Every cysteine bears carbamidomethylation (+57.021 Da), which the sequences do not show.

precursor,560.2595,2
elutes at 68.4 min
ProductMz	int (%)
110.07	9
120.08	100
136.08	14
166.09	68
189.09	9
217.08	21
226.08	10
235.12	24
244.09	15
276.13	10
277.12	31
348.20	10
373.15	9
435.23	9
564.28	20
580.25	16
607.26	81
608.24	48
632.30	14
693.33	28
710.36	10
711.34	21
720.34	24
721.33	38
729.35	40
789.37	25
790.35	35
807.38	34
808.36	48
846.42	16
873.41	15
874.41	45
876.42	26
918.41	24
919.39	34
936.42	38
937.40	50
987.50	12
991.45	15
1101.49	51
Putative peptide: QDFPHISEF, 99%
Modified residues: none; Elemental formula: C52H70N12O16; Monoisotopic mass: 1118.5033 Da; Mass error: +1.0 ppm; Intensity explained: 68%; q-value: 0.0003; Protein: TOX high mobility group box family member 2 (TOX2, Q96NM4); Protein positions: 434-442; Neutral mass: 1118.504 Da; Residues whose order the peaks leave open: H5-E8
Peak identities: 110.07 immonium H | 120.08 immonium F | 166.09 y1 | 189.09 int. SE-CO | 217.08 int. SE | 226.08 b2-H2O | 235.12 int. PH | 244.09 b2 | 277.12 y2-H2O | 348.20 int. PHI | 373.15 b3-H2O | 435.23 int. PHIS | 564.28 int. PHISE | 607.26 b5-H2O | 608.24 b5-NH3 | 632.30 y5 | 711.34 y6-H2O | 720.34 b6-H2O | 721.33 b6-NH3 | 729.35 y6 | 808.36 b7-NH3 | 876.42 y7 | 936.42 b8-H2O | 937.40 b8-NH3 | 991.45 y8

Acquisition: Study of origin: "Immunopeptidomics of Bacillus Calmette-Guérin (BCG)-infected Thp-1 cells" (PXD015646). Sample conditions: organism: Homo sapiens infected with Mycobacterium bovis BCG; strain: THP-1; material: macrophage-like cells (PMA-differentiated); treatment: infection with BCG-GFP; extract: HLA class I-bound peptides (W6/32 immunoprecipitation); fraction: pooled odd HPLC fractions. Measurement was carried out with no protease digestion. The instrument in this experiment was Orbitrap Fusion Lumos.